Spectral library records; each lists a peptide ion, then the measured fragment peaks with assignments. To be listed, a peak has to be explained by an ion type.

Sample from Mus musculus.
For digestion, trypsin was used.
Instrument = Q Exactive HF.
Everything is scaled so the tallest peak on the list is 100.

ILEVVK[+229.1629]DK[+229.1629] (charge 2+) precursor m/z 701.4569
BEGIN PEAKS
199.180, 20 [a(2)]
227.175, 24 [b(2)]
230.170, 100 [cleaved tag]
356.218, 16 [b(3)]
376.275, 64 [y(1)]
455.286, 3 [b(4)]
473.292, 5 [y(2)-H2O]
474.318, 4 [y(4)++]
491.302, 14 [y(2)]
523.852, 11 [y(5)++]
588.374, 5 [y(6)++]
644.915, 12 [y(7)++]
671.429, 4 [int VVK[+229.1629]D]
848.561, 8 [y(3)]
911.614, 5 [b(6)]
947.630, 8 [y(4)]
1026.639, 9 [b(7)]
1175.739, 5 [y(6)]
END PEAKS
Est. probability: 0.99

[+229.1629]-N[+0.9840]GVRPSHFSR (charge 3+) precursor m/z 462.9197
BEGIN PEAKS
120.081, 37 [Imm-F]
158.093, 16 [y(1)-NH3]
175.119, 65 [y(1)]
230.170, 100 [cleaved tag]
245.125, 6 [y(2)-NH3]
262.151, 10 [y(2)]
273.642, 7 [y(4)++]
304.140, 5 [int PSH-H2O]
313.198, 7 [int GVR]
322.151, 9 [int PSH]
329.197, 6 [b(4)++]
345.197, 58 [b(1)]
402.219, 29 [b(2)]
409.219, 19 [y(3)]
421.240, 8 [b(6)++]
473.292, 17 [a(3)]
489.770, 8 [b(7)++]
501.287, 14 [b(3)]
521.781, 30 [y(9)++]
546.279, 10 [y(4)]
633.310, 12 [y(5)]
640.361, 9 [b(4)-NH3]
712.354, 7 [y(6)-H2O]
730.363, 39 [y(6)]
END PEAKS
Est. probability: 0.99